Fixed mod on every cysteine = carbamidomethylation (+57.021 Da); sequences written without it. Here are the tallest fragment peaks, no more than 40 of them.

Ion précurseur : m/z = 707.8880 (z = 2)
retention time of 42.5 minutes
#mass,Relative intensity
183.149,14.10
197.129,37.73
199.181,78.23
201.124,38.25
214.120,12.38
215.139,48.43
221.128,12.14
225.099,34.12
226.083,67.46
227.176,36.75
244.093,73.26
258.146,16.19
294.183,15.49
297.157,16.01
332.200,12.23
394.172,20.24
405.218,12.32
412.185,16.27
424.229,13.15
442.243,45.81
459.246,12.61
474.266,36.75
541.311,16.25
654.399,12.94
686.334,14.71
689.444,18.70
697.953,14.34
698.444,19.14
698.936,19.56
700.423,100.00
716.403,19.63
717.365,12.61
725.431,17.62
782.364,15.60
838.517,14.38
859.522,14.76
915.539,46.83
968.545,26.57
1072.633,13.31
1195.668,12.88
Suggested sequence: ENVSFIALVHSAK
Confidence in the match: very strong
Competing matches: nothing close
Mods: none
Precursor error: -0.1 ppm
Backbone bonds with an ion: 6 of 12
Residues whose order the peaks leave open: E1-N2, V3-F5, H10-K13
Fragment ions:
y4 442.24
y5 541.31
y6 654.40
y7 725.43
y8 838.52
b2 244.09
y2-NH3 201.12
y4-H2O 424.23
b2-H2O 226.08
b4-H2O 412.19
internal FIA 332.20

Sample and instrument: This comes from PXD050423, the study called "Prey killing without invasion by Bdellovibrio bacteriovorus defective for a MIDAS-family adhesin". Sample conditions: organism: Escherichia coli prey with Bdellovibrio bacteriovorus predator; strain: B. bacteriovorus HD100 Δbd0875 on E. coli S17-1; material: empty bdelloplasts enriched by Percoll gradient; genotype: predator deletion of bd0875 (MIDAS adhesin). The enzyme used for digestion was trypsin. Which instrument and fragmentation? Q Exactive and HCD.